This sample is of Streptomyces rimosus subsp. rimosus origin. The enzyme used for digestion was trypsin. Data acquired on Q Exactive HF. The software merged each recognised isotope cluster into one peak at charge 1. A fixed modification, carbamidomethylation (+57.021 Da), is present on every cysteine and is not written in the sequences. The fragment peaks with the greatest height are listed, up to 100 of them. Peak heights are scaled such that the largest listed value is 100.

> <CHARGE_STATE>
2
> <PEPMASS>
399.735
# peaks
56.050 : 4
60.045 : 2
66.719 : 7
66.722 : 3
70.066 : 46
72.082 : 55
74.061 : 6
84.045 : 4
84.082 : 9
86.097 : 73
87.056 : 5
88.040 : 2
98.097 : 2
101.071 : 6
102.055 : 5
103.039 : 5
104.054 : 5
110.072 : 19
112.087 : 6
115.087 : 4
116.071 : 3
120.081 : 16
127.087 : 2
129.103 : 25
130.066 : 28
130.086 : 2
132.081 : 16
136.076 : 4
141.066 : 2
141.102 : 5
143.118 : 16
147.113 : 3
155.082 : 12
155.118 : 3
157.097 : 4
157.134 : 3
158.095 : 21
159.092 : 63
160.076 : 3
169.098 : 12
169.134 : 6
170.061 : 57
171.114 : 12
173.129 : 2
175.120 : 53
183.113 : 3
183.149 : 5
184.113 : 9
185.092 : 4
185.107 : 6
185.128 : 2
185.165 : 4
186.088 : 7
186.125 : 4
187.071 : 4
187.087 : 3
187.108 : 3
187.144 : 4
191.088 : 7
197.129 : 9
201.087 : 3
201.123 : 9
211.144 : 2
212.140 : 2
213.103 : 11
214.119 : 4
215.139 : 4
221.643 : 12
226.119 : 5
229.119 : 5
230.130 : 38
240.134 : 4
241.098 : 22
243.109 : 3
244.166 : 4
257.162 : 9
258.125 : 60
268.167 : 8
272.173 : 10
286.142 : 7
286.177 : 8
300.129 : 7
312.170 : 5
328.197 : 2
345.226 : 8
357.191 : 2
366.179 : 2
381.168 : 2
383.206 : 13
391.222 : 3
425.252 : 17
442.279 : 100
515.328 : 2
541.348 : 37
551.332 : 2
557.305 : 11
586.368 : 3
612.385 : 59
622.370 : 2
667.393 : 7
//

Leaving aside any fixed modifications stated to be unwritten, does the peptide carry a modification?
Nope.

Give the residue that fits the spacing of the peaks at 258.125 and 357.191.
A gap of 99.066 fits valine (V), residue mass 99.068.

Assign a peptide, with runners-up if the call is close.
WAVPAVR
P(correct): 0.98

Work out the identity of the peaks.
imm(P) 70.066; imm(V) 72.082; imm(R-NH3) 112.087; internal PA-CO 141.102; internal AV-CO 143.118; y1-NH3 158.095; imm(W) 159.092; internal PA 169.098; internal VP-CO 169.134; internal AV 171.114; y1 175.120; internal VP 197.129; y4 2+ 221.643; a2 230.130; y2-NH3 257.162; b2 258.125; internal AVP 268.167; y3-NH3 328.197; y3 345.226; b3 357.191; prec-NH3 2+ 391.222; y4-NH3 425.252; y4 442.279; y5 541.348; y6 612.385

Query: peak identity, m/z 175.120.
At m/z 175.120: y1, corresponding to the last residue (R), charge 1+.

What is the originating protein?
beta-N-acetylhexosaminidase (exo I2, A0ABY3Z5X8), residues 140 to 146.

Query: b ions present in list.
b2 and b3.